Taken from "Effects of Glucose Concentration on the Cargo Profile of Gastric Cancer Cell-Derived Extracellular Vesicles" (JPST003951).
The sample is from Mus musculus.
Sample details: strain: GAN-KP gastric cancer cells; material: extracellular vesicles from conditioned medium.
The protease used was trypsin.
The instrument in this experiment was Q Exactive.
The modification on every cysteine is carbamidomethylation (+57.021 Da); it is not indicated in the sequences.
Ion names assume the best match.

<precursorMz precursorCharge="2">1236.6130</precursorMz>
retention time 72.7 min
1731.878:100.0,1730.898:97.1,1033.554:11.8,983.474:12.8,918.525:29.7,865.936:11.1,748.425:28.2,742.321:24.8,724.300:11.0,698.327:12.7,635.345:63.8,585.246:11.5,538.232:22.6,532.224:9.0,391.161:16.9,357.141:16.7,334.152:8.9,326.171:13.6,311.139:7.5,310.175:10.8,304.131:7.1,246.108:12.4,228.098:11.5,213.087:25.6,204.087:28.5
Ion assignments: 310.18 is y2, 635.35 is y5, 748.43 is y6, 918.53 is y8, 1033.55 is y9, 1730.90 is y16, 865.94 is y16^2, 246.11 is b3, 742.32 is b6, 228.10 is b3-H2O, 391.16 is b4-H2O, 538.23 is b5-H2O, 724.30 is b6-H2O, 213.09 is int. PD, 311.14 is int. YF, 326.17 is int. LPD, 334.15 is int. FW, 357.14 is int. PGSD
Sequence: SGTYFWPGSDVEIDGILPDIYK, 90%
Modified residues: none
Chemical formula: C116H166N24O36
Mass error: +8.8 ppm
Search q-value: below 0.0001
Organism: Mus musculus